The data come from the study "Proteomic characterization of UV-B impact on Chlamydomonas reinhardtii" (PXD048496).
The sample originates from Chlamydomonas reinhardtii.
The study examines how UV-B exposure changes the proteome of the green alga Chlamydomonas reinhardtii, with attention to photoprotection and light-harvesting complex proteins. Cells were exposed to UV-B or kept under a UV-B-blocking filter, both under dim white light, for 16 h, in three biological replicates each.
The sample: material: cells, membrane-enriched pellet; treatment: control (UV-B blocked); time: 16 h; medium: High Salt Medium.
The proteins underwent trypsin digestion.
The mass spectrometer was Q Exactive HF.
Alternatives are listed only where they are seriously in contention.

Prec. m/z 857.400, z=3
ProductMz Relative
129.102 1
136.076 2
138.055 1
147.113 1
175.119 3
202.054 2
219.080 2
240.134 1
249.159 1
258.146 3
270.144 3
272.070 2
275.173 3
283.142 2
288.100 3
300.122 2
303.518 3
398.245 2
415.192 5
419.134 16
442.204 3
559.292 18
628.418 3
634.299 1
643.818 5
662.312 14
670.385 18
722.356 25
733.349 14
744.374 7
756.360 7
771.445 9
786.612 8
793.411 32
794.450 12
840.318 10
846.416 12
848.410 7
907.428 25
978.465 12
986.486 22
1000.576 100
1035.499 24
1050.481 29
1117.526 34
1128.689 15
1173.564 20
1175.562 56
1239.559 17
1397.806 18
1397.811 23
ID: ASANAAQAANANLYGM[+15.9949]GANAYGQAGAR
Match probability: 90%
Runners-up: none found
Mods: oxidation on M16
Calculated mass: 2569.1728 Da
Intensity explained: 21%
Bond coverage: 9 of 26
From protein: Uncharacterized protein (CHLRE_09g400050v5, A0A2K3DCX4)
Neutral mass: 2569.178 Da
Residues whose order the peaks leave open: A1-A5, A6-A9, N10-Y14, G15-M16, N19-A20, G22-A26
Matched peaks:
mz,ion
175.119,y1 +R
559.292,y6
722.356,y7 +Y
907.428,y9 +NA
978.465,y10 +A
1035.499,y11 +G
1239.559,y13 +GM[+15.9949]
415.192,b5
756.360,b9
136.076,imm Y